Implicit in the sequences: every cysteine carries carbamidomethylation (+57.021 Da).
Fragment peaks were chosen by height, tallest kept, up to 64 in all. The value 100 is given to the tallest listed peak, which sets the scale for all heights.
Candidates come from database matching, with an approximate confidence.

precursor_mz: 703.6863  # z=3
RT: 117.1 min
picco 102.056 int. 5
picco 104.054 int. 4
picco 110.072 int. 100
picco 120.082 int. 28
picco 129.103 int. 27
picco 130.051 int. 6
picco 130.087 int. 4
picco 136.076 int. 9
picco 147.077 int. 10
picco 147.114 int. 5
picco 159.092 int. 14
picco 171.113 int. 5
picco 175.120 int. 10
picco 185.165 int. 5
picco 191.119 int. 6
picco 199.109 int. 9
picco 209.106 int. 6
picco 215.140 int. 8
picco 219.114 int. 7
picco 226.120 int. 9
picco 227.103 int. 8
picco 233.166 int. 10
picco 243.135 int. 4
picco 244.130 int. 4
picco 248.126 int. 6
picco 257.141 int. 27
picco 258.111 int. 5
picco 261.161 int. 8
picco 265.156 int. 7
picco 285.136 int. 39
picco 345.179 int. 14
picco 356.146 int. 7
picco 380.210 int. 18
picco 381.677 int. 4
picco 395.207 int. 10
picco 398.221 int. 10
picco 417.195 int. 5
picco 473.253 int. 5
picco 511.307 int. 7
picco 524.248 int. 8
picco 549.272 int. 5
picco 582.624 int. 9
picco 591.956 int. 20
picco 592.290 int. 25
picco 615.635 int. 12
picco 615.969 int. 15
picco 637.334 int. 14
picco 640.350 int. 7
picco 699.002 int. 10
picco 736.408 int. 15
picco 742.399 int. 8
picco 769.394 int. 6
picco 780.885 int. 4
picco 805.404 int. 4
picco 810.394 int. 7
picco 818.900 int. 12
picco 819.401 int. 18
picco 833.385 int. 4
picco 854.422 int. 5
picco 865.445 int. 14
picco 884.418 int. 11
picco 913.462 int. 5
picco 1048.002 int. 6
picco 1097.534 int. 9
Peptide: HFLLEEDKPEEPTAHAFV 99%
PTMs: none
Chemical formula: C97H141N23O30
Calculated mass: 2108.0215 Da
Share of listed intensity explained: 56%
Bonds covered: 10 of 17
Stretches of unproven order: H1-F2, P9-E11, P12-A14, H15-A16, F17-V18
Fragment annotation: 102.056 = immonium E, 110.072 = immonium H, 120.082 = immonium F, 171.113 = int. PT-CO, 191.119 = int. AF-CO, 199.109 = int. PT, 209.106 = int. AH, 215.140 = int. LE-CO, 219.114 = int. AF, 227.103 = int. PE, 233.166 = int. FL-CO, 243.135 = int. LE, 244.130 = int. DK, 257.141 = a2, 261.161 = int. FL, 265.156 = y2, 285.136 = b2, 356.146 = int. PEE, 380.210 = b3-H2O, 398.221 = b3, 473.253 = y4, 511.307 = b4, 549.272 = y10++, 640.350 = b5, 742.399 = y7, 769.394 = b6, 810.394 = b14-NH3++, 818.900 = b14++, 819.401 = b14++ M+1, 884.418 = b7, 1097.534 = y10

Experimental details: The sample analysed here came from Homo sapiens. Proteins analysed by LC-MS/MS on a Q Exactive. Experimental condition: method: Q Exactive, LC-MS/MS. Precursors were fragmented using HCD.